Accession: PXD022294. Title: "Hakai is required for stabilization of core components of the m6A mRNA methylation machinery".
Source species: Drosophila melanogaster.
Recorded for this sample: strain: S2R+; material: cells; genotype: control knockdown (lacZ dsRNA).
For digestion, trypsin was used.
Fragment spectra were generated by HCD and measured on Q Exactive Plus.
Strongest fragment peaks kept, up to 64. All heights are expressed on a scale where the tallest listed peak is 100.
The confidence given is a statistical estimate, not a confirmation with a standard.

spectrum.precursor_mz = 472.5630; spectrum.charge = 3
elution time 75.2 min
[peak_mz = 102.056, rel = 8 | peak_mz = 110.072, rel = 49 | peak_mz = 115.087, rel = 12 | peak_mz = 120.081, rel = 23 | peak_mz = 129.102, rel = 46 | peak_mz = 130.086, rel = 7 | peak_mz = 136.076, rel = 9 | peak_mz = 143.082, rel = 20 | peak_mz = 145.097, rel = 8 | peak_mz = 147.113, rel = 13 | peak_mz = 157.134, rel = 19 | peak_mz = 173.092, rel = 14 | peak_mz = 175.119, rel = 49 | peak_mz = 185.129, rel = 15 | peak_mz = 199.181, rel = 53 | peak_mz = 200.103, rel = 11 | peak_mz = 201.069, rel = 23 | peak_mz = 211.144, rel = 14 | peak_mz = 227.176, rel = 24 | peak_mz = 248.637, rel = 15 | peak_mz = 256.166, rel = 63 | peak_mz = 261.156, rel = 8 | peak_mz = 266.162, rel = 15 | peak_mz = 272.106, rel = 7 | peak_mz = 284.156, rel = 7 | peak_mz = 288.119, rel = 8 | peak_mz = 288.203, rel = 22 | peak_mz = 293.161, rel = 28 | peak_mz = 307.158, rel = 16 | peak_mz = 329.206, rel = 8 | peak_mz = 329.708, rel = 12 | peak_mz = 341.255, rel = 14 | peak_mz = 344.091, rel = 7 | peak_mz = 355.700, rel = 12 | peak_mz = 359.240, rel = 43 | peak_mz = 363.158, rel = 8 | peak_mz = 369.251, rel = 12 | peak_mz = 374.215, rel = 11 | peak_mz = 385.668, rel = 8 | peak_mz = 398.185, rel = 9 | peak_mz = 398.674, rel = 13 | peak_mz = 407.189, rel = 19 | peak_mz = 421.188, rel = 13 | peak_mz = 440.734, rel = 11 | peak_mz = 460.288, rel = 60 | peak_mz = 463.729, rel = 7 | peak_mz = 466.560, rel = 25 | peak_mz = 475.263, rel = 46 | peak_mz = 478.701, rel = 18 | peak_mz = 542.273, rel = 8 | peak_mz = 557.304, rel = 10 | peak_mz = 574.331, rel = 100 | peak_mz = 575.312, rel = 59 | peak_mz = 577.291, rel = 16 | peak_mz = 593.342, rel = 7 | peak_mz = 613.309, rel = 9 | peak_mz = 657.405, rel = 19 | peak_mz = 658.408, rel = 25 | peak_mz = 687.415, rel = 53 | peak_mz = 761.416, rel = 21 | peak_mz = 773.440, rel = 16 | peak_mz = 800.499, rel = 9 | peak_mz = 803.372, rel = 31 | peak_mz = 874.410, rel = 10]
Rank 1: HKFEAC[+125.0477]DTAIR (confidence 0.99)
Precursor mass error: +0.6 ppm; Share of listed intensity explained: 35%; Bonds covered: 8 of 10; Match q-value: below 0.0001; From protein: Phagocyte signaling-impaired protein (psidin, Q9VDQ7); Location: 878-888; Observed mass: 1414.667 Da
Fragment matches: 175.119 -> y1 | 288.203 -> y2 | 359.240 -> y3 | 460.288 -> y4 | 575.312 -> y5 | 803.372 -> y6 | 874.410 -> y7 | 266.162 -> b2 | 542.273 -> b4 | 613.309 -> b5 | 307.158 -> b5++ | 421.188 -> b6++ | 478.701 -> b7++ | 557.304 -> y5-H2O | 466.560 -> p-H2O+++ | 288.119 -> int DTA | 102.056 -> immonium E | 110.072 -> immonium H | 120.081 -> immonium F
Apparently also in the isolation window: AALIVTAQR (2+, m/z 471.79): 143.082 -> b2 | 256.166 -> b3 | 369.251 -> b4 | 374.215 -> y3 | 475.263 -> y4 | 574.331 -> y5 | 687.415 -> y6 | 800.499 -> y7